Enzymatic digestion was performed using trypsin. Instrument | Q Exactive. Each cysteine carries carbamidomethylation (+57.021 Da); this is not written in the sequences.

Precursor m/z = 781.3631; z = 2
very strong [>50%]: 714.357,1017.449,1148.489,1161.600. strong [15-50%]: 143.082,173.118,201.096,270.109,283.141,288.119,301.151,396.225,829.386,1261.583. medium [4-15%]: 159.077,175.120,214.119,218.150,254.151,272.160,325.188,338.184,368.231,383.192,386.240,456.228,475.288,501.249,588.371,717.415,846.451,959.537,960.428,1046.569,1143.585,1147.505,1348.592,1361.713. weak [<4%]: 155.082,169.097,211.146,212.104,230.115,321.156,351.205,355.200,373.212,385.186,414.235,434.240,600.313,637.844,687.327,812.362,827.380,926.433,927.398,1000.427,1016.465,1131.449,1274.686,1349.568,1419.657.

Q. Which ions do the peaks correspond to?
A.
ion	m/z
y1 +R	175.120
y2 +Y	338.184
y3 +Y	501.249
y4 +V	600.313
y5 +N	714.357
y6 +N[Deamidated]	829.386
y7 +M	960.428
y8 +G	1017.449
y9 +M	1148.489
y10 +I	1261.583
y11 +S	1348.592
y12 +A	1419.657
b2 +AA	143.082
b3 +A	214.119
b4 +S	301.151
b5 +I	414.235
y2-NH3	321.156
y6-NH3	812.362
y8-NH3	1000.427
y9-NH3	1131.449
b4-H2O	283.141
b5-H2O	396.225
a5	386.240
internal-AS	159.077
internal-AAS-H2O	212.104
internal-AAS	230.115
internal-ASI-H2O	254.151
internal-ASI	272.160

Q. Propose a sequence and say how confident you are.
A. AAASIMGMN[Deamidated]NVYYR - 0.95

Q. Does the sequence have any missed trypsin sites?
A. The peptide contains none.

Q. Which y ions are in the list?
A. y1, y2, y3, y4, y5, y6, y7, y8, y9, y10, y11 and y12.

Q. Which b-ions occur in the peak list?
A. b2, b3, b4 and b5.

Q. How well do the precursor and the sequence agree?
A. The calculated value is m/z 781.3605, and the resulting error is +3.3 ppm.